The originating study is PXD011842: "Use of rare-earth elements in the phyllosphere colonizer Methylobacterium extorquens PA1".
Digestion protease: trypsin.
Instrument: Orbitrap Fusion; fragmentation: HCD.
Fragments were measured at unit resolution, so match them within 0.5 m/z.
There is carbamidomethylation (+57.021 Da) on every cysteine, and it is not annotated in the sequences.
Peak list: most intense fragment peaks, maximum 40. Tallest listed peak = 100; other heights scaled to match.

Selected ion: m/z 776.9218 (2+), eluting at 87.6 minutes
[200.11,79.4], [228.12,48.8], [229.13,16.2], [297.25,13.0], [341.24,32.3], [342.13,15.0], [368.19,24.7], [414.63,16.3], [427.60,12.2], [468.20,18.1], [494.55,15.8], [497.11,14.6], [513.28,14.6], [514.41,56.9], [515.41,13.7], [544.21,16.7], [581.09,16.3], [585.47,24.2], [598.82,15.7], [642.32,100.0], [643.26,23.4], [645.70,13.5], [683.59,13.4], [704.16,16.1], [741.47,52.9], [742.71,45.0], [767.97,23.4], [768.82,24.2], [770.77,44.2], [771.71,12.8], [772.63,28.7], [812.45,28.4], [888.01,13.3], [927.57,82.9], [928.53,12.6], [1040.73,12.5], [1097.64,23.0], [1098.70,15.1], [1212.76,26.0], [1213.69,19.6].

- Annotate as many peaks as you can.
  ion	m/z
y4	514.41
y5 +A	585.47
y6 +G	642.32
y7 +V	741.47
y9 +DA	927.57
y10 +L	1040.73
y11 +G	1097.64
y12 +D	1212.76
b2 +NL	228.12
b3 +L	341.24
b5 +DG	513.28
a2	200.11
y8 or b8	812.45
parent-H2O²⁺	767.97
y4 M+1	515.41
y6 M+1	643.26
y9 M+1	928.53
y11 M+1	1098.70
y12 M+1	1213.69

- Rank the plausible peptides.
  {"NLLDGLDAVGAPLER": 0.99}

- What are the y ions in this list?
  y4, y5, y6, y7, y9, y10, y11 and y12.

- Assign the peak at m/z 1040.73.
  The peak at m/z 1040.73 comes from y10, that is, the last 10 residues (LDAVGAPLER), charge 1+.